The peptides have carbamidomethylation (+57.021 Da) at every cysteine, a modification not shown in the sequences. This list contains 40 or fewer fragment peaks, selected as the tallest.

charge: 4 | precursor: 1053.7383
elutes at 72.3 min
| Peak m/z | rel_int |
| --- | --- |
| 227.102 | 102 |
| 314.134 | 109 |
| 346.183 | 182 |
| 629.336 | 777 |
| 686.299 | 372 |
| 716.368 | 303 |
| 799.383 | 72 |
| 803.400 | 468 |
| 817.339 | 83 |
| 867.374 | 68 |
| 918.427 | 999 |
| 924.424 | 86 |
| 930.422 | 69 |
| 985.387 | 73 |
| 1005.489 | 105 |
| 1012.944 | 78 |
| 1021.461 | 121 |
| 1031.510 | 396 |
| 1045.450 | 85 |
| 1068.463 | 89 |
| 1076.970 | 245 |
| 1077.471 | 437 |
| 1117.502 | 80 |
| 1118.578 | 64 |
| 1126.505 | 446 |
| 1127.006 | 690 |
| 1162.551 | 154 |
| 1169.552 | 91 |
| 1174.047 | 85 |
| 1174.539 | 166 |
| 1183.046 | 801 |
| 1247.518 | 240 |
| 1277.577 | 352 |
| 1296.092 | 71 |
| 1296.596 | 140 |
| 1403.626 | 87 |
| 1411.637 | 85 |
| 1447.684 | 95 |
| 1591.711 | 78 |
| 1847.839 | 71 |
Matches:
#1 ECCIEGHVYVPHVICNGQVLPESSGIDMIDSSPSVNGR	fairly high, 90%
PTMs: only the fixed ones | Theoretical neutral mass: 4210.9180 Da | Mass error: +1.4 ppm | Share of listed intensity explained: 86% | Bond coverage: 17 of 37 | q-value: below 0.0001 | Protein match: Phospholipid-transporting ATPase IH (ATP11A, P98196) | Protein positions: 428-465 | Taxon: Homo sapiens | Neutral mass: 4210.924 Da | Order taken from the database: E1-V8, Y9-V10, P11-G17, P21-E22, P33-V35, N36-R38
Assignments: 346.18 is y3 | 629.34 is y6 | 716.37 is y7 | 803.40 is y8 | 918.43 is y9 | 1031.51 is y10 | 1162.55 is y11 | 1277.58 is y12 | 1447.68 is y14 | 1847.84 is y18 | 924.42 is y18^2 | 985.39 is b8 | 1247.52 is b10 | 1012.94 is b17^2 | 1076.97 is b18^2 | 1126.51 is b19^2 | 1183.05 is b20^2 | 1296.09 is b22^2 | 1411.64 is b25^2 | 1068.46 is b18-NH3^2 | 1117.50 is b19-H2O^2 | 1174.05 is b20-H2O^2 | 1174.54 is b20-NH3^2 | 227.10 is int PE | 314.13 is int PES | 1077.47 is b18^2+i | 1127.01 is b19^2+i | 1296.60 is b22^2+i

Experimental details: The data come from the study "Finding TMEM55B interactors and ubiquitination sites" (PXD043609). The sample originates from Homo sapiens. Recorded for this sample: strain: U2OS; material: cells; genotype: overexpression of TMEM55B-GFP; extract: GFP immunoprecipitation, gel bands. The digesting enzyme was trypsin. The instrument was Orbitrap Fusion Lumos, and the fragmentation method was HCD.